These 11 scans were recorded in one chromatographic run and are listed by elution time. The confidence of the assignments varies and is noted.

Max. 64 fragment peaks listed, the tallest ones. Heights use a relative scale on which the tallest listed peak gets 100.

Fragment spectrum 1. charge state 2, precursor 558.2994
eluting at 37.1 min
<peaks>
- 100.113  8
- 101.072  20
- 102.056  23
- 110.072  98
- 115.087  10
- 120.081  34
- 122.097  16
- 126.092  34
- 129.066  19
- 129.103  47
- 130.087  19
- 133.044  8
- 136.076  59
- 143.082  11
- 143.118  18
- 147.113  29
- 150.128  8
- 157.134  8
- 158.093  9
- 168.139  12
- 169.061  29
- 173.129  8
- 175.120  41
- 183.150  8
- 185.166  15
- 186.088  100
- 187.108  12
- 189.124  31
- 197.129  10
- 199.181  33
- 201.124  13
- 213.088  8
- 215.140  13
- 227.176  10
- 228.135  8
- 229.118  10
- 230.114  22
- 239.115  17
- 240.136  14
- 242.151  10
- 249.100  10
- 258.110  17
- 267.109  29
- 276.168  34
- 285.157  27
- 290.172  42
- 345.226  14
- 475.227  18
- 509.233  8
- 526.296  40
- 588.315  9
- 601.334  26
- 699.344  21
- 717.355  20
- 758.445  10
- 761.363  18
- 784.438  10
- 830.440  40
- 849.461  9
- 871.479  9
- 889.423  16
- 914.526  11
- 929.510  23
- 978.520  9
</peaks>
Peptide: HEEILSM[Oxidation]LK [tentative, 50%]
Ion assignments:
147.113  y1
978.520  y8
267.109  b2
509.233  b4
129.103  y1-H2O
130.087  y1-NH3
914.526  y8-CH4SO
249.100  b2-H2O
239.115  a2
526.296  precursor-CH4SO 2+
102.056  immonium E
110.072  immonium H

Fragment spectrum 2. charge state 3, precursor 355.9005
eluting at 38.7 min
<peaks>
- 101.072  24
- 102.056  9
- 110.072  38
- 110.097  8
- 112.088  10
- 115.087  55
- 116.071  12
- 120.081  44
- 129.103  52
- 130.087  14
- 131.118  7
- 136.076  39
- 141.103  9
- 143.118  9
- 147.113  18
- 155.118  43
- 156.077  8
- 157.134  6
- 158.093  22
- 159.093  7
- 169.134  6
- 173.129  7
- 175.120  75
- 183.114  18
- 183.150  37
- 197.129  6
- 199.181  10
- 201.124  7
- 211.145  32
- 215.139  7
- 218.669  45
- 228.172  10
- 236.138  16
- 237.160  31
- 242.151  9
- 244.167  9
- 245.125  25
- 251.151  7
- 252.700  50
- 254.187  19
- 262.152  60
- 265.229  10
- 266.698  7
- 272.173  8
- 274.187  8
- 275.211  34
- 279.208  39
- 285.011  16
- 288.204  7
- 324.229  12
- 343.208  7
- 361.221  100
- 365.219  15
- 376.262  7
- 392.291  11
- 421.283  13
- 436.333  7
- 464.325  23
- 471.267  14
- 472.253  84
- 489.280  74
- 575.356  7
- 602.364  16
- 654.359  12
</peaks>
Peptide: [Delta:H(2)C(2)]-VKPLLQVSR [leaning, 65%]
Ion assignments:
175.120  y1
262.152  y2
361.221  y3
489.280  y4
602.364  y5
254.187  b2
464.325  b4
158.093  y1-NH3
245.125  y2-NH3
343.208  y3-H2O
471.267  y4-H2O
472.253  y4-NH3
236.138  y4-H2O 2+
237.160  b2-NH3
324.229  PLL internal
101.072  immonium Q
112.088  immonium R-NH3

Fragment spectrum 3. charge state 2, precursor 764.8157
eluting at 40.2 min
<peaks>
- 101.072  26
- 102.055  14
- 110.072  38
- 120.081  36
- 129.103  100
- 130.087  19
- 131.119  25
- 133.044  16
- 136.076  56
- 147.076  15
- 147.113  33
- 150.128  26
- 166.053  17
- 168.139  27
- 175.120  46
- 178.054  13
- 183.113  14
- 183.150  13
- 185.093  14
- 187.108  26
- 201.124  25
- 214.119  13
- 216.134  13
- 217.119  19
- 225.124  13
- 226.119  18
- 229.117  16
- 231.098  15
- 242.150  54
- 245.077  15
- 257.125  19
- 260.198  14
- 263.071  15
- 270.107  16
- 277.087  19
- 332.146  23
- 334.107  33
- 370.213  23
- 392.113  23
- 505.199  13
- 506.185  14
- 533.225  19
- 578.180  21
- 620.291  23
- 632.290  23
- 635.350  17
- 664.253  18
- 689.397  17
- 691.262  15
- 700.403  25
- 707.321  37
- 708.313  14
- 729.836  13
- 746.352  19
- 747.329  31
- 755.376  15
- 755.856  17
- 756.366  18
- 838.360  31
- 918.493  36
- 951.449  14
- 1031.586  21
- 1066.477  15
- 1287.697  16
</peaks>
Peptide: ADM[Oxidation]EDLMSSKDDVG [fairly confident, 90%]
PTMs: oxidation on M3
Ion assignments:
620.291  y6
707.321  y7
838.360  y8
951.449  y9
1066.477  y10
334.107  b3
578.180  b5
691.262  b6
270.107  b3-CH4SO
102.055  immonium E

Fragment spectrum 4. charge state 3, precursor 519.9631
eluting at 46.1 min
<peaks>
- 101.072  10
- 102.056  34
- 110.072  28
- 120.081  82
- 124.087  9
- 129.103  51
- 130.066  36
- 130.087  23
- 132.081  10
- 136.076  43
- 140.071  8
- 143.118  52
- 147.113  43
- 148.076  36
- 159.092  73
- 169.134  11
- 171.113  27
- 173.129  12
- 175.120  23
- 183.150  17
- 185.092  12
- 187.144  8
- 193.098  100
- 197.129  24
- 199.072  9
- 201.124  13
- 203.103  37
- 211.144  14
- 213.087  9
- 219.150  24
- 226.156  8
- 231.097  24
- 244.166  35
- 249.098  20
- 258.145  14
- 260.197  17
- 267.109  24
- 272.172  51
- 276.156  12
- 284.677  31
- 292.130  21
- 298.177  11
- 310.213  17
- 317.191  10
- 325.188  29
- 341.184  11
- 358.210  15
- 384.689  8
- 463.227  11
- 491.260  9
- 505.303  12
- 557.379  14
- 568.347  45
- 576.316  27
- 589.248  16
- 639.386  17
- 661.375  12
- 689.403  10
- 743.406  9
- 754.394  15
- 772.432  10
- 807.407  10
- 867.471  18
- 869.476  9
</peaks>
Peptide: EHPVLLTEAPLNPK [confident, 99%]
PTMs: none
Ion assignments:
147.113  y1
244.166  y2
358.210  y3
568.347  y5
284.677  y5 2+
639.386  y6
869.476  y8
267.109  b2
463.227  b4
576.316  b5
689.403  b6
129.103  y1-H2O
130.087  y1-NH3
226.156  y2-H2O
341.184  y3-NH3
249.098  b2-H2O
772.432  b7-H2O
102.056  a1
310.213  PVL internal
325.188  PLN internal
110.072  immonium H

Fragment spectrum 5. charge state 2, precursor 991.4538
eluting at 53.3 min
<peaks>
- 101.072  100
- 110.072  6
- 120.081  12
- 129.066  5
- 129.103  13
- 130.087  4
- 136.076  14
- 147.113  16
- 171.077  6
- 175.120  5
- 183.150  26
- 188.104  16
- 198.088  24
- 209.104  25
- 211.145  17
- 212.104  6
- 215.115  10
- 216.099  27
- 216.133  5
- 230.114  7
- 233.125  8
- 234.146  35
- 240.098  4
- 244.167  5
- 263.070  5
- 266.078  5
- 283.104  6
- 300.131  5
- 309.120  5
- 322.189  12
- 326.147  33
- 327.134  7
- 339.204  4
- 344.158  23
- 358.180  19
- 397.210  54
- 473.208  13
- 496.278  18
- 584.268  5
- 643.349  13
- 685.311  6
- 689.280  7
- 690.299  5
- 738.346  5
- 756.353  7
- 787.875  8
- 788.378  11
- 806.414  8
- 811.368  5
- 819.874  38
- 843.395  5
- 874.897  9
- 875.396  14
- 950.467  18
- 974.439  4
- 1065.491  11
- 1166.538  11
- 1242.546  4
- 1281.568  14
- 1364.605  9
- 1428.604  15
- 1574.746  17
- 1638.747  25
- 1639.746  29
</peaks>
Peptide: AHIQDLEEQLDEEEGAR [doubtful, 25%] / TQPPM[Oxidation]QYYNSQGDATHK [doubtful, 5%]
More than one sequence is compatible with the scan.
Ion assignments (first sequence):
175.120  y1
690.299  y6
209.104  b2
322.189  b3
101.072  immonium Q
110.072  immonium H

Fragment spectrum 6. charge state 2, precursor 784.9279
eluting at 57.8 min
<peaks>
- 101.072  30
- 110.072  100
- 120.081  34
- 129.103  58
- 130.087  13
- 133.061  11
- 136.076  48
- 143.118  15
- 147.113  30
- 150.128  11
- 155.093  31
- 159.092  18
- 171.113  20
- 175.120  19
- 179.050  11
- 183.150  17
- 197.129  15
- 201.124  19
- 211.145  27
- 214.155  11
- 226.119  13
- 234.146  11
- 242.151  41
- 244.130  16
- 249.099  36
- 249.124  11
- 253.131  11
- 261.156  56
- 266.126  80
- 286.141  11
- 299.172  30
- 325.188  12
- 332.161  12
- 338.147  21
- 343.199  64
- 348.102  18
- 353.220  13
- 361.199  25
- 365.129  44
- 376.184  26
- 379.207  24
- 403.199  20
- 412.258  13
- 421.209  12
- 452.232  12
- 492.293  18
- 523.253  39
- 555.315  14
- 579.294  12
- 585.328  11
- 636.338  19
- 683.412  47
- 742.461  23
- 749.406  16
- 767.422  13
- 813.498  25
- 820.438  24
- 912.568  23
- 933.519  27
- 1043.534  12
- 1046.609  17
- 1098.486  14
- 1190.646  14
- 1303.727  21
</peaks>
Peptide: HQLIQEALIFDNK [confident, 99%]
PTMs: none
Ion assignments:
147.113  y1
261.156  y2
376.184  y3
523.253  y4
636.338  y5
1190.646  y10
1303.727  y11
266.126  b2
379.207  b3
492.293  b4
820.438  b7
933.519  b8
1046.609  b9
129.103  y1-H2O
130.087  y1-NH3
244.130  y2-NH3
249.099  b2-NH3
361.199  b3-H2O
214.155  QL-CO internal
242.151  QL internal
101.072  immonium Q
110.072  immonium H
120.081  immonium F

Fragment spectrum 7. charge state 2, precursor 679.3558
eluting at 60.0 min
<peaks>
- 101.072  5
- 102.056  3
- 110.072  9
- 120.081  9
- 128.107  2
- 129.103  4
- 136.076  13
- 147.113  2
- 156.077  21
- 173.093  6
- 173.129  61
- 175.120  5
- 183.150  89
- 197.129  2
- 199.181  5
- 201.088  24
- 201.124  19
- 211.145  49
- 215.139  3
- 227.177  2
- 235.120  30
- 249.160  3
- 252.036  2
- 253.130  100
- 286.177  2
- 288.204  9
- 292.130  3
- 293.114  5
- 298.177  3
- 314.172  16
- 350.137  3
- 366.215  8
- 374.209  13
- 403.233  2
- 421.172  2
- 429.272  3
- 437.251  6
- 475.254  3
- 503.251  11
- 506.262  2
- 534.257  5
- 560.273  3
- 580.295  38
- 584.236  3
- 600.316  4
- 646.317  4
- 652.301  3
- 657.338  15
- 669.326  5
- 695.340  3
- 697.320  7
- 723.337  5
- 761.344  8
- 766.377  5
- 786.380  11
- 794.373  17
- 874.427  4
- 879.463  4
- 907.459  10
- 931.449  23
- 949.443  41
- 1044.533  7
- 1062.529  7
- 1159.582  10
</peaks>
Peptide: AELLGLDQDDLR [fairly confident, 90%]
PTMs: none
Ion assignments:
175.120  y1
288.204  y2
403.233  y3
646.317  y5
761.344  y6
874.427  y7
931.449  y8
1044.533  y9
201.088  b2
314.172  b3
173.093  a2
286.177  a3
101.072  immonium Q
102.056  immonium E

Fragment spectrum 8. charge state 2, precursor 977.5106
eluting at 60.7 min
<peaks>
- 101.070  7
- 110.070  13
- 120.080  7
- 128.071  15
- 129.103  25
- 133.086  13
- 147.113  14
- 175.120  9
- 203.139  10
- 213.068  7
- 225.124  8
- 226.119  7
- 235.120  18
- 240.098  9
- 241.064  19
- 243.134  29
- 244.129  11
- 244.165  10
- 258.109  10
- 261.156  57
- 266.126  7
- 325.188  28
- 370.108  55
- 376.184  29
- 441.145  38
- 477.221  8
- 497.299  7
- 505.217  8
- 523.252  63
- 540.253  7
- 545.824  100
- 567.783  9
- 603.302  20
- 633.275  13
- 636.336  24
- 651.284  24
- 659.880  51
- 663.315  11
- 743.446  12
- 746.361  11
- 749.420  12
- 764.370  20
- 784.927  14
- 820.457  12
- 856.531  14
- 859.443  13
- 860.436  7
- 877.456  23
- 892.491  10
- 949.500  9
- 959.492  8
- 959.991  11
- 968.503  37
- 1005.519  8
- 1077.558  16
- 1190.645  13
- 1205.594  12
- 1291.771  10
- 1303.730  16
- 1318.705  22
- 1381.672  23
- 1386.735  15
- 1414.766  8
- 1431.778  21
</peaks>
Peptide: EQQHQLIQEALIFDNK [confident, 99%]
PTMs: none
Ion assignments:
147.113  y1
261.156  y2
376.184  y3
523.252  y4
636.336  y5
749.420  y6
820.457  y7
949.500  y8
1077.558  y9
1190.645  y10
1303.730  y11
784.927  y13 2+
258.109  b2
651.284  b5
764.370  b6
877.456  b7
1005.519  b8
567.783  b9 2+
1205.594  b10
603.302  b10 2+
129.103  y1-H2O
244.129  y2-NH3
1414.766  y12-NH3
240.098  b2-H2O
505.217  b4-H2O
633.275  b5-H2O
746.361  b6-H2O
859.443  b7-H2O
860.436  b7-NH3
968.503  precursor-H2O 2+
266.126  QH internal
101.070  immonium Q
110.070  immonium H
120.080  immonium F

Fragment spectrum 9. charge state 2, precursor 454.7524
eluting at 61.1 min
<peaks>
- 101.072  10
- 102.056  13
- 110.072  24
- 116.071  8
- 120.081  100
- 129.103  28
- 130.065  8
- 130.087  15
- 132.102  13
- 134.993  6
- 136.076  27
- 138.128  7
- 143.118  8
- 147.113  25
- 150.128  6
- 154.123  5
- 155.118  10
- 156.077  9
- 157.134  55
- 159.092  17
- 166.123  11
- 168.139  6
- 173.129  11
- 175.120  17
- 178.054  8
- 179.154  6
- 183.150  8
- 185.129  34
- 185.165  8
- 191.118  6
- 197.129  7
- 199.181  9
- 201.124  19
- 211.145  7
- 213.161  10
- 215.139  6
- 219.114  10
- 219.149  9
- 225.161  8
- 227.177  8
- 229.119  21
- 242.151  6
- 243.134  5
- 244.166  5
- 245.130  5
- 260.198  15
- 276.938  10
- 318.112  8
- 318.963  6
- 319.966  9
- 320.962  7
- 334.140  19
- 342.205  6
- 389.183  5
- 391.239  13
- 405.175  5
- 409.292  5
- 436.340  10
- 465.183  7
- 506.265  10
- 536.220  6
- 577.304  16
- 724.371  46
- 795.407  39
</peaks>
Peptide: IAFADMLK [confident, 99%]
PTMs: none
Ion assignments:
147.113  y1
260.198  y2
391.239  y3
506.265  y4
577.304  y5
724.371  y6
795.407  y7
185.129  b2
129.103  y1-H2O
130.087  y1-NH3
157.134  a2
191.118  AF-CO internal
219.114  AF internal
318.112  ADM internal
334.140  FAD internal
465.183  FADM internal
120.081  immonium F

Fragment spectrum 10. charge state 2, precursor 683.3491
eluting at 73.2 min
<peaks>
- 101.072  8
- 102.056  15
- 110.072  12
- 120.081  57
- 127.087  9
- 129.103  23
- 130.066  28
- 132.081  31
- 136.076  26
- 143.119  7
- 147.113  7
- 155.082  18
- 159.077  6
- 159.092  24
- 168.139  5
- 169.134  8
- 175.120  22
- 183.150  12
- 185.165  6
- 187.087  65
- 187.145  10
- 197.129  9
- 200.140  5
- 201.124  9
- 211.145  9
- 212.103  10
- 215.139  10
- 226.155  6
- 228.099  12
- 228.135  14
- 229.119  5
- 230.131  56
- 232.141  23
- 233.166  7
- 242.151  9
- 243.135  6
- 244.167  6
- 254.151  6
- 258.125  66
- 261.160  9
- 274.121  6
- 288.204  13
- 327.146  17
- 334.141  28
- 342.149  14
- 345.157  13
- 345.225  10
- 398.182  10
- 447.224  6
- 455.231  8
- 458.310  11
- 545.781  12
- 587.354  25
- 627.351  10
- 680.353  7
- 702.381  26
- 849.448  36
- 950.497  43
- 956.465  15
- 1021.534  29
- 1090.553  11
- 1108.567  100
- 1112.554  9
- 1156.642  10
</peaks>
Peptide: AWSATFDELIGR [confident, 99%]
PTMs: none
Ion assignments:
175.120  y1
232.141  y2
345.225  y3
458.310  y4
587.354  y5
702.381  y6
849.448  y7
950.497  y8
1021.534  y9
1108.567  y10
258.125  b2
345.157  b3
1090.553  y10-H2O
545.781  y10-H2O 2+
327.146  b3-H2O
398.182  b4-H2O
230.131  a2
159.077  SA internal
215.139  EL-CO internal
243.135  EL internal
274.121  WS internal
102.056  immonium E
120.081  immonium F
159.092  immonium W

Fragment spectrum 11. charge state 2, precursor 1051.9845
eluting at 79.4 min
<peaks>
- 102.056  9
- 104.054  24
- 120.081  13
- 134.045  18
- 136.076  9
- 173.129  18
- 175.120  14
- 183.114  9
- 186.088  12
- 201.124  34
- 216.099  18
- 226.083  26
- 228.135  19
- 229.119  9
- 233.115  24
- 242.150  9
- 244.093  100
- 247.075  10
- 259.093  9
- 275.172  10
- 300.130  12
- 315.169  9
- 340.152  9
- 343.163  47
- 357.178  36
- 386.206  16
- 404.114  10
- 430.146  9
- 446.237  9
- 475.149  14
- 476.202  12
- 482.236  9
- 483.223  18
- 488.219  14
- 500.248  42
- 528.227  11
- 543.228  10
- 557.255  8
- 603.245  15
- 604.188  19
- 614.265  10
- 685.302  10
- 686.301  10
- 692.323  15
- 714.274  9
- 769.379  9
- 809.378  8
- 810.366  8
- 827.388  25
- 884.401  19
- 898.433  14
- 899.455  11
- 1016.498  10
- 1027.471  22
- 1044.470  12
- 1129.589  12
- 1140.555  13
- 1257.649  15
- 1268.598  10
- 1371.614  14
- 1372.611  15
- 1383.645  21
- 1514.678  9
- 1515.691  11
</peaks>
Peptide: SLGQNPTEAELQDMINEVD [confident, 99%]
PTMs: none
Ion assignments:
134.045  y1
233.115  y2
476.202  y4
201.124  b2
386.206  b4
500.248  b5
827.388  b8
898.433  b9
1027.471  b10
1140.555  b11
1268.598  b12
1383.645  b13
1514.678  b14
183.114  b2-H2O
482.236  b5-H2O
483.223  b5-NH3
809.378  b8-H2O
810.366  b8-NH3
173.129  a2
300.130  GQN internal
343.163  NEV internal
357.178  LQD internal
488.219  LQDM internal
102.056  immonium E
104.054  immonium M
1515.691  b14 iso1

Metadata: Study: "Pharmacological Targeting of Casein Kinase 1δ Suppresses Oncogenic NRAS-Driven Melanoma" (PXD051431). Sampled organism(s): Homo sapiens. Conditions of this sample: strain: SK-MEL-103; material: cells; treatment: bait: FLAG-S-NRAS Q61R; extract: tandem affinity purification (anti-FLAG then S-protein). The digestion used trypsin. Instrument: Q Exactive, HCD.